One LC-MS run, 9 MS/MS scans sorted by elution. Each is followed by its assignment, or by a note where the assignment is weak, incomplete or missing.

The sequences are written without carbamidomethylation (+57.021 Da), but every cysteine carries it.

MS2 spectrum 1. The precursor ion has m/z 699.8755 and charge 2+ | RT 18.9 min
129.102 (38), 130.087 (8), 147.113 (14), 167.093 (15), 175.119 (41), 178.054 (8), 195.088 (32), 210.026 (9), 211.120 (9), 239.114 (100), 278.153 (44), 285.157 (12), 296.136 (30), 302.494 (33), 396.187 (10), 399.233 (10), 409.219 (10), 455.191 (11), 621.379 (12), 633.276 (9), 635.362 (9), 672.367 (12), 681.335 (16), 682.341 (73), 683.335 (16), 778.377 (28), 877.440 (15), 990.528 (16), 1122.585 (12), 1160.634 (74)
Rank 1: THGLLVKQEDMK
Confidence: 99%
Modifications: none; Formula: C60H103N17O19S; Monoisotopic mass: 1397.7337 Da; Share of listed intensity explained: 60%; Bonds covered: 7 of 11; Taxon: Homo sapiens; Termini: one end was not made by the enzyme; Residues whose order the peaks leave open: T1-H2, K7-D10
Peak identities:
147.11: y1
278.15: y2
778.38: y6
877.44: y7
990.53: y8
1160.63: y10
239.11: b2
296.14: b3
409.22: b4
129.10: y1-H2O
130.09: y1-NH3
211.12: a2
167.09: HG-CO internal
195.09: HG internal

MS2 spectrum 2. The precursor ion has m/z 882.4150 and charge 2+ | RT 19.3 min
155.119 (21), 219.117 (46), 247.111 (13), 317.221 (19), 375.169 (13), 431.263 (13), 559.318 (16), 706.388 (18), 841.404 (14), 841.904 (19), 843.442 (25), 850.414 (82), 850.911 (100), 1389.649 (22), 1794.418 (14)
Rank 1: M(ox)VQQ(deam)ECKHFQNLGK
Confidence: 85%
Modifications: oxidation on M1 and deamidation on Q4; Formula: C74H118N22O24S2; Monoisotopic mass: 1762.8131 Da; Share of listed intensity explained: 85%; Bonds covered: 7 of 13; Taxon: Homo sapiens; Residues whose order the peaks leave open: M1-V2, Q4-K7, L12-K14
Peak identities:
317.22: y3
431.26: y4
559.32: y5
706.39: y6
843.44: y7
1389.65: y11
247.11: b2
375.17: b3
219.12: a2
850.41: parent-CH4SO 2+
850.91: parent-CH4SO 2+ iso1

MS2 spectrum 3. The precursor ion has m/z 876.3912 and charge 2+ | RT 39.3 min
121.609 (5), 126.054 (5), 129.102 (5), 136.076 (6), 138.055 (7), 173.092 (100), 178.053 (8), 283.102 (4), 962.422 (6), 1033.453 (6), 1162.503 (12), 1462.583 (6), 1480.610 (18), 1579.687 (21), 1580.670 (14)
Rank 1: KYTYNYEAESSSGVPG
Confidence: 90%
Modifications: none; Formula: C77H110N18O29; Monoisotopic mass: 1750.7686 Da; Share of listed intensity explained: 76%; Bonds covered: 5 of 15; Taxon: Homo sapiens; Termini: one end was not made by the enzyme; Residues whose order the peaks leave open: K1-E7, S10-G13, P15-G16
Peak identities:
173.09: y2
962.42: b7
1033.45: b8
1162.50: b9
1480.61: b13
1579.69: b14
136.08: imm(Y)

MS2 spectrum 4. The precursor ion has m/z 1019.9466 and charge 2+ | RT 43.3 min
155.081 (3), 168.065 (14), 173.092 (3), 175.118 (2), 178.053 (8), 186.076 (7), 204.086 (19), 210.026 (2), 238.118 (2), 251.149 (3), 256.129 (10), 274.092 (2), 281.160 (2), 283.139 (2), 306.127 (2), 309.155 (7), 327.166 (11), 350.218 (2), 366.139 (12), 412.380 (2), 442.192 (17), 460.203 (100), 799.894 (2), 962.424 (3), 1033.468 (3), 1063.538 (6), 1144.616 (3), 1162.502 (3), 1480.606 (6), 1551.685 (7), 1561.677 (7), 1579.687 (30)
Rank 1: KYTYNYEAESSSGVPGTAD
Confidence: 90%
Modifications: none; Formula: C88H127N21O35; Monoisotopic mass: 2037.8803 Da; Share of listed intensity explained: 68%; Bonds covered: 6 of 18; Taxon: Homo sapiens; Termini: one end was not made by the enzyme; Residues whose order the peaks leave open: K1-E7, S10-G13, P15-G16, T17-D19
Peak identities:
306.13: y3
460.20: y5
962.42: b7
1033.47: b8
1162.50: b9
1480.61: b13
1579.69: b14
442.19: y5-H2O
1561.68: b14-H2O
1551.69: a14
155.08: PG internal
173.09: TA internal
238.12: PGT-H2O internal
256.13: PGT internal
327.17: PGTA internal

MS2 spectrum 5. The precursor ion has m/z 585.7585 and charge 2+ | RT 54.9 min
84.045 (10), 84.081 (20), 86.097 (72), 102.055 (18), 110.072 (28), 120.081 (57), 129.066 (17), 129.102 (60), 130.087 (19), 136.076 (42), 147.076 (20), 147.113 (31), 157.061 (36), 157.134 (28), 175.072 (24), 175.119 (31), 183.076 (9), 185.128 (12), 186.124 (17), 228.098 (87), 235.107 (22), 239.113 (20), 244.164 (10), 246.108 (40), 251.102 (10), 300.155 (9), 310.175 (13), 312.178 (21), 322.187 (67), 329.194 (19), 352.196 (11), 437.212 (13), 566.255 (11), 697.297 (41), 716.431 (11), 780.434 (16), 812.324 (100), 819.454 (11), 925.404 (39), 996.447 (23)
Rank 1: SSALDMEN(deam)FR
Confidence: 99%
Modifications: deamidation on N8; Formula: C48H75N13O19S; Monoisotopic mass: 1169.5023 Da; Share of listed intensity explained: 65%; Bonds covered: 8 of 9; Taxon: Homo sapiens; Residues whose order the peaks leave open: none
Peak identities:
175.12: y1
322.19: y2
437.21: y3
566.26: y4
697.30: y5
812.32: y6
925.40: y7
996.45: y8
175.07: b2
246.11: b3
157.06: b2-H2O
228.10: b3-H2O
147.08: a2
157.13: AL-CO internal
185.13: AL internal
300.16: ALD internal
84.05: imm(E-H2O)
86.10: imm(L/I)
102.06: imm(E)
120.08: imm(F)

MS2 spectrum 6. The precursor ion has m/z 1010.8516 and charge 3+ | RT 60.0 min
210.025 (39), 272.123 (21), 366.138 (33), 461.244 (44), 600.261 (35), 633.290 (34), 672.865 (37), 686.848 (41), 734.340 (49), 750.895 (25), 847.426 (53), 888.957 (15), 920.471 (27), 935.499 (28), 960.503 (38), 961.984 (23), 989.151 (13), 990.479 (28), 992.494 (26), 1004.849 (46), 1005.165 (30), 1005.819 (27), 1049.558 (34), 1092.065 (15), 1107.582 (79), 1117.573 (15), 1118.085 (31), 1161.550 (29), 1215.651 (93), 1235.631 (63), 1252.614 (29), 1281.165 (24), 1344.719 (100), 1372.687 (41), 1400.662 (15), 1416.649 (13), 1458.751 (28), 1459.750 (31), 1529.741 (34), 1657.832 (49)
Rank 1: N(deam)GVAQEPVHLDSPAIKHQFLLTGDTQGR picked at isotope +1
Confidence: 90%
Modifications: deamidation on N1; Formula: C132H209N39O43; Monoisotopic mass: 3028.5366 Da; Share of listed intensity explained: 61%; Bonds covered: 15 of 27; Taxon: Homo sapiens; Residues whose order the peaks leave open: N1-V3, A4-E6, P7-V8, H9-L10, S12-A14, G23-D24, T25-R28
Peak identities:
461.24: y4
633.29: y6
734.34: y7
847.43: y8
960.50: y9
1107.58: y10
1235.63: y11
1372.69: y12
686.85: y12 2+
750.90: y13 2+
992.49: y18 2+
1117.57: y20 2+
1215.65: y22 2+
272.12: b3
600.26: b6
1161.55: b11
1416.65: b14
1529.74: b15
1657.83: b16
961.98: b18 2+
1092.07: b20 2+
888.96: b17-H2O 2+
1004.85: parent-NH3 3+

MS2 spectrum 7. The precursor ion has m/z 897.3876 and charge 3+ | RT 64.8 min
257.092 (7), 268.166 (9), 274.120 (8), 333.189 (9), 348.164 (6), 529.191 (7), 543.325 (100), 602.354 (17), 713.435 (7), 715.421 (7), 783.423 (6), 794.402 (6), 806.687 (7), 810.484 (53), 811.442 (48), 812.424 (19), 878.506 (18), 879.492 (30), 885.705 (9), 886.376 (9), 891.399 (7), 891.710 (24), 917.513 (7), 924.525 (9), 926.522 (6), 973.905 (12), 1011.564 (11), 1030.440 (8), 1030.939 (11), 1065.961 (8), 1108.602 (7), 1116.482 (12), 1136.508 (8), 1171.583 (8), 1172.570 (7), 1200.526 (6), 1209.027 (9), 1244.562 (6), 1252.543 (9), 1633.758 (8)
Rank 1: WSGQTAICDNGAGYCSNPGIPIGTR + a potassium ion in place of a proton (+37.956 Da) (site open)
Confidence: 90%
Taxon: Homo sapiens
Peak identities:
333.19: y3
543.33: y5
713.44: y7
810.48: y8
924.53: y9
1011.56: y10
1171.58: y11
1633.76: y16
973.91: y18 2+
1030.44: y19 2+
1065.96: y20 2+
1116.48: y21 2+
1209.03: y23 2+
1252.54: y24 2+
274.12: b2
1200.53: y23-NH3 2+
886.38: b8-H2O
891.40: parent-H2O 3+
891.71: parent-NH3 3+
268.17: PGI internal
1030.94: y19 2+ iso1

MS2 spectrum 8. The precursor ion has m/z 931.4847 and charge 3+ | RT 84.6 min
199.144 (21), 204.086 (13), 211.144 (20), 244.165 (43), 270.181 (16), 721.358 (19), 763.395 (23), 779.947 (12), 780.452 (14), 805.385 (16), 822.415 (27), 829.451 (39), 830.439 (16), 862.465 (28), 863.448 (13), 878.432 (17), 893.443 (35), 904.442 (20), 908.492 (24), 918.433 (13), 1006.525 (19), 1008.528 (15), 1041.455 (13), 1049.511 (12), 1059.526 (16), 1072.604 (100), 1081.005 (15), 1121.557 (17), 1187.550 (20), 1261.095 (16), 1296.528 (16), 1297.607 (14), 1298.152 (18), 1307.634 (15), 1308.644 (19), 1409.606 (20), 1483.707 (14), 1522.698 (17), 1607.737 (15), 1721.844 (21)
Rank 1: VVSMD(-h2o)ENFHPLNELIPLVYIQDPK
Confidence: 20%
Alternative assignments: VVSMDE(-h2o)NFHPLNELIPLVYIQDPK [10%]; VVS(-h2o)MDENFHPLNELIPLVYIQDPK [10%]
Too few site-determining ions to place the modification firmly.
Peak identities under the best match:
244.17: y2
763.40: y6
862.47: y7
1072.60: y9
199.14: b2
1041.46: b9
1607.74: b14
1006.53: b18-H2O 2+

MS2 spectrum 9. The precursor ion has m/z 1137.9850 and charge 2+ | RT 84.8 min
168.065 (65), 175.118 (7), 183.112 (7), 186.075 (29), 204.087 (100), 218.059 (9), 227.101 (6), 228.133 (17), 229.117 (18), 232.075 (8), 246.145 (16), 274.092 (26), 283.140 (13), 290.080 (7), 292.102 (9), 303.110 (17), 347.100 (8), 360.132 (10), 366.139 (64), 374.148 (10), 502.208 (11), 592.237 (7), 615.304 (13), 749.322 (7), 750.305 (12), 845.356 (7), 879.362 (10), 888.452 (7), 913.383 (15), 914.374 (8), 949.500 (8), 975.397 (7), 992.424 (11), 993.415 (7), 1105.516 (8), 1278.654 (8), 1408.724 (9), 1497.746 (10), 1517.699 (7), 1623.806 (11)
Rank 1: AACAQLN(deam)DFLQEYGTQ(deam)GCQV
Confidence: 95%
Modifications: deamidation on N7 and deamidation on Q16; Formula: C95H143N25O36S2; Monoisotopic mass: 2273.9569 Da; Share of listed intensity explained: 30%; Bonds covered: 11 of 19; Residues whose order the peaks leave open: A1-C3, N7-D8, Q11-E12, G14-T15, Q16-C18, Q19-V20
Peak identities:
246.15: y2
592.24: y5
750.31: y7
913.38: y8
303.11: b3
374.15: b4
502.21: b5
615.30: b6
845.36: b8
992.42: b9
1105.52: b10
228.13: y2-H2O
229.12: y2-NH3
975.40: b9-NH3
347.10: Q(deam)GC internal
360.13: CAQ internal

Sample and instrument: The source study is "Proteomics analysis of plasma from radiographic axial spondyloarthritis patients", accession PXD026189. The sample under study is from Homo sapiens. Experimental condition: material: depleted plasma; treatment: adalimumab; clinical group: axial spondyloarthritis, non-responder. The digestion used trypsin. Instrument | Q Exactive HF.